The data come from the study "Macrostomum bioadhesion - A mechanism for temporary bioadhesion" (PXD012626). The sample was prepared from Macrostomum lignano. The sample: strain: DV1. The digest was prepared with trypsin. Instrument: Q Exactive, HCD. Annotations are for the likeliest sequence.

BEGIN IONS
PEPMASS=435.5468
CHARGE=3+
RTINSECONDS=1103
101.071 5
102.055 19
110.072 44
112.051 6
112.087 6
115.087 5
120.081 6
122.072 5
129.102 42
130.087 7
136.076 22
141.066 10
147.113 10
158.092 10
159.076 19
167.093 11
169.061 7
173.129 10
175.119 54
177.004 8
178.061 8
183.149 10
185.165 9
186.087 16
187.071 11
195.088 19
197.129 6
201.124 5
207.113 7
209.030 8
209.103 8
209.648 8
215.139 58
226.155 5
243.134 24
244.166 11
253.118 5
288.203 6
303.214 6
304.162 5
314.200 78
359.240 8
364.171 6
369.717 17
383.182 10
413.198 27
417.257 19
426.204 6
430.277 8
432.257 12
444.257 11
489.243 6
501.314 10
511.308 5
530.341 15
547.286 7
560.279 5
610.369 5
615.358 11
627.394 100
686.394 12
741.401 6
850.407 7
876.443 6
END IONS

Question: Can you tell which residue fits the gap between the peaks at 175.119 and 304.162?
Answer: Peak-to-peak difference 129.043; matches glutamate (E), residue mass 129.043.

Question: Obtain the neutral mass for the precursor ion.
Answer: M = (m/z − 1.00728) × 3 = 1303.619 Da.

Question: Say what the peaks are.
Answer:
  102.055 immonium E
  110.072 immonium H
  112.087 immonium R-NH3
  136.076 immonium Y
  158.092 y1-NH3
  167.093 a2
  175.119 y1
  195.088 b2
  304.162 y2
  432.257 y3
  876.443 y7

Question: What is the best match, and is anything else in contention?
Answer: GHYASDEIKER
Posterior probability: 99%

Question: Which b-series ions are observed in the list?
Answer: b2.